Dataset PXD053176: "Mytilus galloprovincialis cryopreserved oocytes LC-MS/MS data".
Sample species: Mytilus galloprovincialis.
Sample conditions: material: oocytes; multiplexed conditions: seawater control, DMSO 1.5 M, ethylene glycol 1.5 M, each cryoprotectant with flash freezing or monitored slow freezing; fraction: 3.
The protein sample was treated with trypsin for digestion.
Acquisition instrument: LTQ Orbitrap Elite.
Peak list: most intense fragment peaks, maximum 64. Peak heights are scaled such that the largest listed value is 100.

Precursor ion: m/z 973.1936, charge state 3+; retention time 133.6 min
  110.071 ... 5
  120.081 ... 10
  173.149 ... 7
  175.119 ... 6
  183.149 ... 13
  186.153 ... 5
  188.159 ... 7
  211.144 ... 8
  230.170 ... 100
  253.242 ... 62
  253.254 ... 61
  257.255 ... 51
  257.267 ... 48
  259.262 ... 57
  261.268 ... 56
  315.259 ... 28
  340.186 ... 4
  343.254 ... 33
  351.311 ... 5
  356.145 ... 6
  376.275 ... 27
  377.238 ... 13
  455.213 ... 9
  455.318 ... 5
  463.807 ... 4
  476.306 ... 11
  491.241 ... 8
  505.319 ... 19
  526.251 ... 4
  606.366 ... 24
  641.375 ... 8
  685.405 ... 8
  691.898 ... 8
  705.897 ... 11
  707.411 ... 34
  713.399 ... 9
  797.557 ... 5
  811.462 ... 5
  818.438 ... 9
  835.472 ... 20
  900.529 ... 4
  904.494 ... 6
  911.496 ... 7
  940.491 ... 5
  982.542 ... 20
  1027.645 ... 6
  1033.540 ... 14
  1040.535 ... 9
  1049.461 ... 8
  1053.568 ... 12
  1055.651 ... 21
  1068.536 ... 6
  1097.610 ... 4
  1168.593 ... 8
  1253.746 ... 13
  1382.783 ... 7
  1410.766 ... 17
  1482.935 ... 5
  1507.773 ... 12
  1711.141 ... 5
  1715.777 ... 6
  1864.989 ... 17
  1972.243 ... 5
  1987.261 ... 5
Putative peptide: [TMT6plex]-LPK[TMT6plex]EEPEEPLEDAFQTTEK[TMT6plex] [0.99]
Molecular formula: C122[13C]12H212N25[15N]3O43
Precursor error: +0.4 ppm
Explained intensity: 45%
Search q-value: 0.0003
Source protein: Inner nuclear membrane protein Man1 (MGAL_10B046346, A0A8B6DTL7)
Location: 243-261
Taxon: Mytilus galloprovincialis
Observed mass: 2916.559 Da
Matched peaks: 120.081 is imm. F, 230.170 is intact tag, 315.259 is a1, 340.186 is internal EPL, 343.254 is b1, 356.145 is internal EEP, 376.275 is y1, 455.213 is internal PLED, 463.807 is b4++, 505.319 is y2, 526.251 is internal PLEDA, 606.366 is y3, 641.375 is b7++, 705.897 is b8++, 707.411 is y4, 713.399 is internal PK[TMT6plex]EE, 797.557 is b3, 818.438 is y5-NH3, 835.472 is y5, 982.542 is y6, 1033.540 is b14-NH3++, 1053.568 is y7, 1055.651 is b5, 1168.593 is y8, 1507.773 is y11, 1864.989 is b12